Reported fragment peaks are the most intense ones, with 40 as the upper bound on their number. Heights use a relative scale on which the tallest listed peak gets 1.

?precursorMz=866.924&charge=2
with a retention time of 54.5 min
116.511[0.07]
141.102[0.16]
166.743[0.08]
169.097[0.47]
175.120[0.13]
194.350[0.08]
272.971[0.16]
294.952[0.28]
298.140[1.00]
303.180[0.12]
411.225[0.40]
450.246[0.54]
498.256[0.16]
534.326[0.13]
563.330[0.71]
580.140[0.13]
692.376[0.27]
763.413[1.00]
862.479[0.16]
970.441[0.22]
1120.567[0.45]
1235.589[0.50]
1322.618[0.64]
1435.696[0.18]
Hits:
  PAELSDEEVAELFQR (0.99)
Formula: C75H117N19O28; Calculated monoisotopic mass: 1731.8315 Da; Share of listed intensity explained: 89%; Protein match: GRIP1-associated protein 1 (GRIPAP1, Q4V328); Observed mass: 1731.833 Da
Peak annotations:
mz,ion
175.120,y1+
303.180,y2+
450.246,y3+
563.330,y4+
692.376,y5+
763.413,y6+
862.479,y7+
1120.567,y9+
1235.589,y10+
1322.618,y11+
1435.696,y12+
169.097,b2+
298.140,b3+
411.225,b4+
498.256,b5+
970.441,b9+
141.102,a2+

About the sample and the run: Organism(s): Homo sapiens. Proteins were cut into peptides with trypsin. Frag. method: HCD.